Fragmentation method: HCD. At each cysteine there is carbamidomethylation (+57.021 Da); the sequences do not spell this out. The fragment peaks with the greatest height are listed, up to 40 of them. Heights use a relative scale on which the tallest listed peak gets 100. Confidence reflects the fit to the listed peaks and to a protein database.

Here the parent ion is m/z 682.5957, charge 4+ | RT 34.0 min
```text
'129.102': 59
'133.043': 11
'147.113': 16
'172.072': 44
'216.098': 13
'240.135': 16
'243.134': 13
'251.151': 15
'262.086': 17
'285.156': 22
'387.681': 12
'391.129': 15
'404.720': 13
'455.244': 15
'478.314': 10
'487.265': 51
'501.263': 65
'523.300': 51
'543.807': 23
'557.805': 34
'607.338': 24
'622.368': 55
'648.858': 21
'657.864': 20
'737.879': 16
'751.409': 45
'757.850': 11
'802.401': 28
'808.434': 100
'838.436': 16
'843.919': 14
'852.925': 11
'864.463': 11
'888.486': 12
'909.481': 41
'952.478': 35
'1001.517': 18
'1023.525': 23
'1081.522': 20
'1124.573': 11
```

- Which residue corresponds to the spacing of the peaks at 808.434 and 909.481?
  Between the peaks lies a gap of 101.047, matching threonine (T), for which the residue mass is 101.048.

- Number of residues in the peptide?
  It contains 24 residues.

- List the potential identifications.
  KVLHEAEGHIVTCETNTGEVYRGK [almost certain, 99%]

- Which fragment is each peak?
  147.113: y_1 | 523.300: y_4 | 622.368: y_5 | 751.409: y_6 | 808.434: y_7 | 404.720: y_7^2 | 909.481: y_8 | 455.244: y_8^2 | 1023.525: y_9 | 1124.573: y_10 | 757.850: y_13^2 | 478.314: b_4 | 864.463: b_8 | 1001.517: b_9 | 501.263: b_9^2 | 557.805: b_10^2 | 607.338: b_11^2 | 657.864: b_12^2 | 737.879: b_13^2 | 802.401: b_14^2 | 852.925: b_15^2 | 129.102: y_1-18 | 648.858: b_12-18^2 | 843.919: b_15-18^2 | 216.098: internal-TN | 251.151: internal-LH | 262.086: internal-TC | 391.129: internal-TCE | 133.043: C(cam) immonium

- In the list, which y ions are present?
  y1, y4, y5, y6, y7, y8, y9, y10 and y13.

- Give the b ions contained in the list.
  b4, b8, b9, b10, b11, b12, b13, b14 and b15.